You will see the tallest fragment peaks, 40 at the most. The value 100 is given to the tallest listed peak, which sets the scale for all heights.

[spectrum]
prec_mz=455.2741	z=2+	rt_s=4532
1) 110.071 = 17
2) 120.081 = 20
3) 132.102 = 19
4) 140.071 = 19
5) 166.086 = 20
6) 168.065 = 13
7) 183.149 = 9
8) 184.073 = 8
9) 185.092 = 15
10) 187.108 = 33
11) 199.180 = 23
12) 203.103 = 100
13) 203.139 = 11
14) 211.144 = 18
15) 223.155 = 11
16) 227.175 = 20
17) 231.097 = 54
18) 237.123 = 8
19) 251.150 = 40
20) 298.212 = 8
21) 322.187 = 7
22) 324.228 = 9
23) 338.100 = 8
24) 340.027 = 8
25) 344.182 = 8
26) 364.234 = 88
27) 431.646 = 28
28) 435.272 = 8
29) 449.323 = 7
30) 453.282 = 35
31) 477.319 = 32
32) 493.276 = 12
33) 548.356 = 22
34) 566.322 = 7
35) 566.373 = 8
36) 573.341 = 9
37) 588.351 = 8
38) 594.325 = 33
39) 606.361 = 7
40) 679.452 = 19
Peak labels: y1 +L at 132.102; y2 +A at 203.139; y4 +HI at 453.282; y6 +LI at 679.452; b2 +TE at 231.097; b3 +L at 344.182; b5 +IH at 594.325; y3-18 at 298.212; y4-18 at 435.272; a2 at 203.103; HIA internal at 322.187; LIH internal at 364.234; LIHI internal at 477.319; ELIH internal at 493.276; imm H at 110.071
Possible identities:
- TELIHIAL: very high, 99%
PTMs: none
Formula: C42H72N10O12
Precursor error: +0.6 ppm
Explained intensity: 54%
Cleavages seen: 6 of 7
Protein: All trans-polyprenyl-diphosphate synthase PDSS2 (PDSS2, Q86YH6)
Protein's organism: Homo sapiens
Order not shown by the fragments: T1-E2

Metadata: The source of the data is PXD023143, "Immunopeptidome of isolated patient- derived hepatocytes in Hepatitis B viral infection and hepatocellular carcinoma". Origin (species): Homo sapiens. Conditions of this sample: extract: HLA-I bound peptides (immunoprecipitation). No digest: the peptides were measured without adding a protease. The instrument was Orbitrap Fusion Lumos, and the fragmentation method was HCD.